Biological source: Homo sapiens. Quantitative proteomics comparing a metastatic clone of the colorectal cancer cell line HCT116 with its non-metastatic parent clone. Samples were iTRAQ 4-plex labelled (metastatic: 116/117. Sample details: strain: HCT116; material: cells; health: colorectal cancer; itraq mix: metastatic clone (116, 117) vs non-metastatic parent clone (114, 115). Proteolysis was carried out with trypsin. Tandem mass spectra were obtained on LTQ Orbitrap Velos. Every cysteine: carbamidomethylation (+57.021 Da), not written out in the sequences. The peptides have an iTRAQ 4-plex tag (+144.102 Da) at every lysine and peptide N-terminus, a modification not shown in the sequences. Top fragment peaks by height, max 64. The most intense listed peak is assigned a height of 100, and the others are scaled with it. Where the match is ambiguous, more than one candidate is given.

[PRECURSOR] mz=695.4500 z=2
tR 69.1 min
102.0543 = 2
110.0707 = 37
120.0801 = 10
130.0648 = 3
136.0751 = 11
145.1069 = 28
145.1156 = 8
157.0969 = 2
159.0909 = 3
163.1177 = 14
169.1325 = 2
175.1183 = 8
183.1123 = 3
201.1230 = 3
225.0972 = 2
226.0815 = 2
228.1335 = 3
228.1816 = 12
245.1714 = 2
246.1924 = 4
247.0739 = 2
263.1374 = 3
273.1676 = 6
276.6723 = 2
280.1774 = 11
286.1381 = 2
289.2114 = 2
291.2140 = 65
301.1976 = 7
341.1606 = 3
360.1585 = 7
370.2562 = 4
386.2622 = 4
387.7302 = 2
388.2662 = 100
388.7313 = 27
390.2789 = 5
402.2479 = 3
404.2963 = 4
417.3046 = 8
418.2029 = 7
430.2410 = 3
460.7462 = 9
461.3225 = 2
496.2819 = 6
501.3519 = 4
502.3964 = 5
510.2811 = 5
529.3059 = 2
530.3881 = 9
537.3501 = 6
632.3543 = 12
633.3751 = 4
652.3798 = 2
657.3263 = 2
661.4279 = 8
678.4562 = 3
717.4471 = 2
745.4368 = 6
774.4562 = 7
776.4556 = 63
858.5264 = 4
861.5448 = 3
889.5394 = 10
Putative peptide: KLMDLLPK - 99%
PTMs: only the fixed ones
Calculated monoisotopic mass: 1388.8791 Da
Bonds covered: 7 of 7
Organism: Homo sapiens
Precursor neutral mass: 1388.885 Da
Order not fixed by the main ion series: none
Fragment assignments:
ion	m/z
tag ion	145.1069
MD internal	247.0739
y1+	291.2140
LMD internal	360.1585
y2-H2O+	370.2562
y2+	388.2662
b4++	388.7313
b1+	417.3046
y3+	501.3519
a2+	502.3964
b2+	530.3881
b3+	661.4279
b4+	776.4556
a5+	861.5448
b5+	889.5394